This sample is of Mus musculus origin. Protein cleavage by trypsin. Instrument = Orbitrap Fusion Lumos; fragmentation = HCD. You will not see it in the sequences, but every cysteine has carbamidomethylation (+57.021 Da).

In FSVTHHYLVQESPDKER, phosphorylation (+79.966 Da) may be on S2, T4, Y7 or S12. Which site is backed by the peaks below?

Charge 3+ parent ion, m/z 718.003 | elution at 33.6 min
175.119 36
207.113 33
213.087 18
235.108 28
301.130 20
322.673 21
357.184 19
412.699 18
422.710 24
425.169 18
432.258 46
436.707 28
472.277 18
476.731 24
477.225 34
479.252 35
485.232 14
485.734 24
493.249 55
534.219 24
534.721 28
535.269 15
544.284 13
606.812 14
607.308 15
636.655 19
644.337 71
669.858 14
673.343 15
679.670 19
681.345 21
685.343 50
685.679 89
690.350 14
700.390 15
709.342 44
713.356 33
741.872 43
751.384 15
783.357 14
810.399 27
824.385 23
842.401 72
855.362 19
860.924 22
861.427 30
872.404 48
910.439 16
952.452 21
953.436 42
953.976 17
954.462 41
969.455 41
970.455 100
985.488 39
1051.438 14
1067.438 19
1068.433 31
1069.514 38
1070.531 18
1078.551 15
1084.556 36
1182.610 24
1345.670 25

S12 is the site: FSVTHHYLVQES[+79.9663]PDKER. S12 accounts for b8^2+ at 493.249, b7 at 872.404 and b8 at 985.488, which Y7 cannot do. Ion(s) b8^2+ at 493.249, b6 at 709.342 and b7 at 872.404: match for S12, no match for T4. When tested against b8^2+ at 493.249, b6 at 709.342 and b7 at 872.404, the placement at S12 holds and the placement at S2 does not.

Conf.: very high
Interpreted peaks:
970.46	y8-H3PO4
685.68	p-H3PO4^3+ M+1
842.40	y7-H3PO4
644.34	y5
493.25	b8^2+
685.34	p-H3PO4^3+
872.40	b7
432.26	y3
709.34	b6
741.87	y12-H3PO4^2+
985.49	b8
175.12	y1
1084.56	b9
713.36	y6-H3PO4
207.11	a2
1068.43	y8
861.43	y14-H3PO4^2+ M+1
235.11	b2
436.71	b7^2+
534.72	y8^2+
810.40	y13-H3PO4^2+
1345.67	y11-H3PO4
485.73	y8-H3PO4^2+
1182.61	y10-H3PO4
860.92	y14-H3PO4^2+
681.35	a6
322.67	y5^2+
301.13	HY internal
357.18	y6-H3PO4^2+
213.09	PD internal
953.98	y16-H3PO4^2+
607.31	b10^2+ M+1
535.27	y9-H3PO4^2+
673.34	y11-H3PO4^2+
606.81	b10^2+